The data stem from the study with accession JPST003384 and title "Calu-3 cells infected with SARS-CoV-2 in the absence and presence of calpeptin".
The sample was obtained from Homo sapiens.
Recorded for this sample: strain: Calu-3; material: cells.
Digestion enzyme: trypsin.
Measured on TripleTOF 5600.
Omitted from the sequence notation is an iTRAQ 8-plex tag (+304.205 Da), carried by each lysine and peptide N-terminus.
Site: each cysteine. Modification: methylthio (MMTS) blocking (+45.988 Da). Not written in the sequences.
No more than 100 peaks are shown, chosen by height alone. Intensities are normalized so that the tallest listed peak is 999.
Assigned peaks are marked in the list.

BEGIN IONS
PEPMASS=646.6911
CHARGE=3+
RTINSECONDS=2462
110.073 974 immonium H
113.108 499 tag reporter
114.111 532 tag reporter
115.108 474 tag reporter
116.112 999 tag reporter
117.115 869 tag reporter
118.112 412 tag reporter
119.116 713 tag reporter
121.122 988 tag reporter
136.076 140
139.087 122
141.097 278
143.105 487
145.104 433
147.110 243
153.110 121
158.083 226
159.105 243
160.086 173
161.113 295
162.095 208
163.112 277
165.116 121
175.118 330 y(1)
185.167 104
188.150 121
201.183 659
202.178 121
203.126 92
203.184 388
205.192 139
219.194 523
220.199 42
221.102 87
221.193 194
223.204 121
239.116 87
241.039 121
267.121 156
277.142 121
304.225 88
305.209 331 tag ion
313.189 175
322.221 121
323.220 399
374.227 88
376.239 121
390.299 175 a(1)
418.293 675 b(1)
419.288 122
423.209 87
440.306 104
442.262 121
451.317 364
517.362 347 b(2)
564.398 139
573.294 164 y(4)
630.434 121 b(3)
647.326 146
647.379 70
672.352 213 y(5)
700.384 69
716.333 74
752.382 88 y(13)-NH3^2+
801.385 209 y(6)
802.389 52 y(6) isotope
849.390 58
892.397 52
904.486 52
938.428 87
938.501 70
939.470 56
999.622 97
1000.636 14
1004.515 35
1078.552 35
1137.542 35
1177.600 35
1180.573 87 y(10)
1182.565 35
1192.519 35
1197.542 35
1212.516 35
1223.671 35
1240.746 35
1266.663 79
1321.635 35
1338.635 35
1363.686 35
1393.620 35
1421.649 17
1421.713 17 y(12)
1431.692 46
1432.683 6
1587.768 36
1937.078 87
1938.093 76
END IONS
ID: IVLQNGAHEVFNHR (99%)
Theoretical neutral mass: 1937.0538 Da
Precursor mass error: -1.2 ppm
Intensity explained: 48%
Taxon: Homo sapiens
Observed mass: 1937.051 Da
Residues the ladder does not order: N5-H8, F11-H13